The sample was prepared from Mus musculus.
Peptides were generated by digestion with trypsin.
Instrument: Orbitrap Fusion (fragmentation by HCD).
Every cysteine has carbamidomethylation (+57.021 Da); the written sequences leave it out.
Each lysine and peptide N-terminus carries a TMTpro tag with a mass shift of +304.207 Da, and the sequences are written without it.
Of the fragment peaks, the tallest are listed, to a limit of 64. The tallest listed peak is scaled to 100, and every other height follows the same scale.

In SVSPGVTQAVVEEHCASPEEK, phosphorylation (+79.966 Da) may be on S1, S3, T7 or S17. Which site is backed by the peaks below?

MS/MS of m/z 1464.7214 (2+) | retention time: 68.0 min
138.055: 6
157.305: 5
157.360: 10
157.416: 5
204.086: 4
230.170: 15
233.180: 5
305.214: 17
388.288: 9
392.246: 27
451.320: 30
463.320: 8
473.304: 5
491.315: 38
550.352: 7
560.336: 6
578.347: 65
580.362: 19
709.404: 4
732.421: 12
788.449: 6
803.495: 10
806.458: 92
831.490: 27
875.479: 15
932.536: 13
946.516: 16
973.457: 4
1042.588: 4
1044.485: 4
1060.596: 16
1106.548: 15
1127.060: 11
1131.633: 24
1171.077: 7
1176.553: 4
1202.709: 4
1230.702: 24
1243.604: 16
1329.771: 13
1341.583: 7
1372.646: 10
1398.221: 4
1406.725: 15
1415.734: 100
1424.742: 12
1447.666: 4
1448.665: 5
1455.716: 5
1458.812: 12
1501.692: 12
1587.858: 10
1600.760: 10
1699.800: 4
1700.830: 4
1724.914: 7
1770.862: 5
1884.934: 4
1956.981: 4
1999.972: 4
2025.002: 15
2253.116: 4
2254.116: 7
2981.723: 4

The modification is placed on S17, which gives SVSPGVTQAVVEEHCAS(ph)PEEK. A modification at S17 accounts for b8 at 1060.596, b9 at 1131.633 and b10 at 1230.702, whereas one at T7 does not. Evidence: b3 at 578.347, b6 at 831.490 and b10 at 1230.702. Fits S17. Does not fit S3. What is seen for b1 at 392.246, b2 at 491.315 and b3 at 578.347 fits S17 and does not fit S1.

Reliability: firm
Ions assigned: 305.21 is tag ion, 392.25 is b1, 451.32 is y1, 463.32 is a2, 473.30 is b2-H2O, 491.32 is b2, 550.35 is a3, 560.34 is b3-H2O, 578.35 is b3, 580.36 is y2, 709.40 is y3, 732.42 is b5, 788.45 is y4-H2O, 803.50 is a6, 806.46 is y4, 831.49 is b6, 875.48 is y5-H3PO4, 932.54 is b7, 946.52 is y6-H3PO4, 973.46 is y5, 1042.59 is b8-H2O, 1044.49 is y6, 1060.60 is b8, 1106.55 is y7-H3PO4, 1127.06 is y18-H3PO4^2, 1131.63 is b9, 1202.71 is a10, 1230.70 is b10, 1243.60 is y8-H3PO4, 1329.77 is b11, 1341.58 is y8, 1372.65 is y9-H3PO4, 1415.73 is precursor-H3PO4^2, 1455.72 is precursor-H2O^2, 1458.81 is b12, 1501.69 is y10-H3PO4, 1587.86 is b13, 1600.76 is y11-H3PO4, 1724.91 is b14, 1770.86 is y13-H3PO4, 1884.93 is b15, 1999.97 is y15-H3PO4, 2025.00 is b17-H3PO4, 2253.12 is y18-H3PO4, 2254.12 is y18-H3PO4 13C